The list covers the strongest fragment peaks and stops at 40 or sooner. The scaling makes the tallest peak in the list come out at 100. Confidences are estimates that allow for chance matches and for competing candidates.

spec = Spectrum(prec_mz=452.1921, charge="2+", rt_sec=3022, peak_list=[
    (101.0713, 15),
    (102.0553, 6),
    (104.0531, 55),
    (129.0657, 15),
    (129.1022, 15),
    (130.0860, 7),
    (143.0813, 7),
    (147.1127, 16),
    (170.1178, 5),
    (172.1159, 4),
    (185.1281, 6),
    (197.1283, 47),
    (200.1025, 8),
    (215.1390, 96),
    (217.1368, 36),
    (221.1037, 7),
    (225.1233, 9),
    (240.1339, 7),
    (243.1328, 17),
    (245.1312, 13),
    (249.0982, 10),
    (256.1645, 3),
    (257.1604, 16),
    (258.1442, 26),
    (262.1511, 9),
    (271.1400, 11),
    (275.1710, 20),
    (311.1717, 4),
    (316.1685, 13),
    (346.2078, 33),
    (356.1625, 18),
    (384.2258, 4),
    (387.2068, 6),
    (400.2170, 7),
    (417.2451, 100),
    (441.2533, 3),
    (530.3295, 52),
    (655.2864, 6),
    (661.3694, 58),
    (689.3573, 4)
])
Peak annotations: 262.1511 y2; 655.2864 y5; 249.0982 b2; 221.1037 a2; 101.0713 Q immonium; 104.0531 M immonium
Rank 1: (pyro)-QHFMDSR, very likely, 85%; other, long shot, 15%
Modifications: cyclisation to pyroglutamate on the N-terminus | Formula: C38H54N12O12S | Theoretical neutral mass: 902.3705 Da | Backbone bonds with an ion: 2 of 6 | Protein match: Mitochondrial Rho GTPase 1 (Rhot1, Q8BG51) | Protein positions: 526-532 | Taxon: Mus musculus | Neutral mass: 902.370 Da | Order taken from the database: Q1-H2, F3-D5, S6-R7
Probably co-isolated: EIMIAAQK/2 at m/z 452.25, with 147.1127 y1; 243.1328 b2; 275.1710 y2; 346.2078 y3; 417.2451 y4; 530.3295 y5; 661.3694 y6

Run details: Taxon: Mus musculus. Conditions of this sample: genotype: wild type; material: kidney; extract: integral membrane fraction (carbonate-extracted); time: adult. The proteins had been digested by trypsin.